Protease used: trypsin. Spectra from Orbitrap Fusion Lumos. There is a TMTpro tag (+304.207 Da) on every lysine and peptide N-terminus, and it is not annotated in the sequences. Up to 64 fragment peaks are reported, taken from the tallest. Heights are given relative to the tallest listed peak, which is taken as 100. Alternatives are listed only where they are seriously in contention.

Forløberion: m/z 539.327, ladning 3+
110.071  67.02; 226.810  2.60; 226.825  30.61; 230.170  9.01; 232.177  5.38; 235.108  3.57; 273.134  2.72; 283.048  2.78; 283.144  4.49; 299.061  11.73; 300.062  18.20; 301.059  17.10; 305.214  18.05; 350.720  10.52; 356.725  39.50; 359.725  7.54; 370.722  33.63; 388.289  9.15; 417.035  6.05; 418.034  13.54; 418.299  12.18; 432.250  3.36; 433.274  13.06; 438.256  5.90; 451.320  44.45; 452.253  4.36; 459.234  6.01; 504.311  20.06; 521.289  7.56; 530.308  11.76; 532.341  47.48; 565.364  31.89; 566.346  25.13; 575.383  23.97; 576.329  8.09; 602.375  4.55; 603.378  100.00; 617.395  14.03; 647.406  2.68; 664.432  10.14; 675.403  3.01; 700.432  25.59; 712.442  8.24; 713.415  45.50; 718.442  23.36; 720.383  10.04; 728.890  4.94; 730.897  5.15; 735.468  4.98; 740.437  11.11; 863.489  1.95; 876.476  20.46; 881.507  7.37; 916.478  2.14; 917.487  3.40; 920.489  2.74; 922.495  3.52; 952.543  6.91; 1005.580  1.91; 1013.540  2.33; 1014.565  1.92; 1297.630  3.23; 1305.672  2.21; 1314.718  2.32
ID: QALTYAVNK (0.99)
Formula: C61[13C]14H124N14[15N]4O20
Calculated mass: 1614.9590 Da
Intensity explained: 25%
Bonds covered: 8 of 8
Precursor neutral mass: 1614.959 Da
Order not shown by the fragments: none
Explained peaks: y1 at 451.320, y2 at 565.364, b4-H2O at 700.432, b4 at 718.442, b2 at 504.311, tag ion at 305.214, b3 at 617.395, b1 at 433.274, y3 at 664.432, y4-NH3++ at 359.725, b5 at 881.507, b6 at 952.543, y4 at 735.468, y3-NH3 at 647.406, b5-H2O at 863.489
Another precursor seems to contribute: INAHYFDK, charge 3, m/z 539.31; its peaks: b2 at 532.341, y2 at 566.346, b3 at 603.378, y3 at 713.415, b4 at 740.437, y4 at 876.476, y5 at 1013.540